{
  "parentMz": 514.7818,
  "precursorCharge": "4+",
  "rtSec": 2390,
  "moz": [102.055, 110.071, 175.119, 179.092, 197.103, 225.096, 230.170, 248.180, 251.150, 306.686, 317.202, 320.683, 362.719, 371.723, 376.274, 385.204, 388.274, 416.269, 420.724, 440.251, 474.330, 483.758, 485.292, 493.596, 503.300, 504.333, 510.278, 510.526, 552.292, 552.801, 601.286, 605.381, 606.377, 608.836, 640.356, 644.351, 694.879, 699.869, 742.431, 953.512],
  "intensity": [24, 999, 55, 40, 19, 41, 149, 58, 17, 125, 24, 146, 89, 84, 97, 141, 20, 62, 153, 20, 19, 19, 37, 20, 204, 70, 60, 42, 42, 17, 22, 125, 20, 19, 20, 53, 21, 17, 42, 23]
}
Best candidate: (+229.16)-SVSHEALHSHHTQK(+229.16) (99%)
PTMs: a TMT 6/10/11-plex tag on the N-terminus and a TMT 6/10/11-plex tag on K14; Calculated monoisotopic mass: 2055.1016 Da; Error: -1.7 ppm; Explained intensity: 87%; Backbone bonds with an ion: 12 of 13; Measured neutral mass: 2055.098 Da; Order not fixed by the main ion series: H8-S9
Marked peaks: {"immonium E": 102.055, "immonium H": 110.071, "SH-CO internal": 197.103, "SH internal": 225.096, "whole tag": 230.170, "LH internal": 251.150, "b1": 317.202, "b4 2+": 320.683, "y4-H2O 2+": 362.719, "y4 2+": 371.723, "y1": 376.274, "b5 2+": 385.204, "a2": 388.274, "b2": 416.269, "b6 2+": 420.724, "y5 2+": 440.251, "b3-H2O": 485.292, "b3": 503.300, "y2": 504.333, "p-H2O 4+": 510.278, "p-NH3 4+": 510.526, "y7 2+": 552.292, "y3": 605.381, "y8 2+": 608.836, "b4": 640.356, "y9 2+": 644.351, "y10-H2O 2+": 699.869, "y4": 742.431, "b7": 953.512}

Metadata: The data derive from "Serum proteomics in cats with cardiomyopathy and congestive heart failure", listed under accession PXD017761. Taxon: Felis catus. The sample was digested using trypsin. MS used: Q Exactive.